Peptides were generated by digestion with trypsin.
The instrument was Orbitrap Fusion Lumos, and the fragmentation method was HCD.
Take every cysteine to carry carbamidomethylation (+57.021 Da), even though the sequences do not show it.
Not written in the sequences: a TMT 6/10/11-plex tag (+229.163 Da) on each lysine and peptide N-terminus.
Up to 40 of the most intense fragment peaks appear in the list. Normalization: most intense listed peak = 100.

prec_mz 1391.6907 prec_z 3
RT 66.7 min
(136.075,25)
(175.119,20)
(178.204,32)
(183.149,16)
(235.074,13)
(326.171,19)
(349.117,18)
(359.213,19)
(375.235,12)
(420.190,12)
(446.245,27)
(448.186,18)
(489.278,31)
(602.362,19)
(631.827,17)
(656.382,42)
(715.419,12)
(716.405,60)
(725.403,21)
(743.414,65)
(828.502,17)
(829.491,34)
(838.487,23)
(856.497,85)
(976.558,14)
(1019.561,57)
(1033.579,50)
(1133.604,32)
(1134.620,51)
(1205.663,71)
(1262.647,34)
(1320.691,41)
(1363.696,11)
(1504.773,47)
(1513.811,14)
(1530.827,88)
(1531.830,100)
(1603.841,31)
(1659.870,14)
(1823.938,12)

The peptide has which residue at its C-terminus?
R, that is, arginine.

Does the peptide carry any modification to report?
Yes. What should be reported: oxidation on M14.

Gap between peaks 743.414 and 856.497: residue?
Peak-to-peak difference 113.083; matches leucine or isoleucine (L/I), residue mass 113.084.

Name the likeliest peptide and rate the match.
1. ESPLSLYNEELVSM[Oxidation]NVQGDYEPIDATGFININSLR 0.99

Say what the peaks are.
175.119 y1, 375.235 y3, 489.278 y4, 602.362 y5, 716.405 y6, 829.491 y7, 976.558 y8, 1033.579 y9, 1134.620 y10, 1205.663 y11, 1320.691 y12, 1530.827 y14, 1659.870 y15, 359.213 b1, 446.245 b2, 656.382 b4, 743.414 b5, 856.497 b6, 1019.561 b7, 1133.604 b8, 1262.647 b9, 1504.773 b11, 1603.841 b12, 1513.811 y14-NH3, 725.403 b5-H2O, 838.487 b6-H2O, 715.419 a5, 828.502 a6, 235.074 SM[Oxidation] internal, 326.171 PID internal, 349.117 SM[Oxidation]N internal, 448.186 VSM[Oxidation]N internal, 136.075 Y immonium, 1531.830 y14+i

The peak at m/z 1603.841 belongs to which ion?
The ion b12 gives the peak at m/z 1603.841; it corresponds to the first 12 residues (ESPLSLYNEELV), charge 1+.

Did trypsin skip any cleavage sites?
The peptide contains none.

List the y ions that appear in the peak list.
y1, y3, y4, y5, y6, y7, y8, y9, y10, y11, y12, y14 and y15.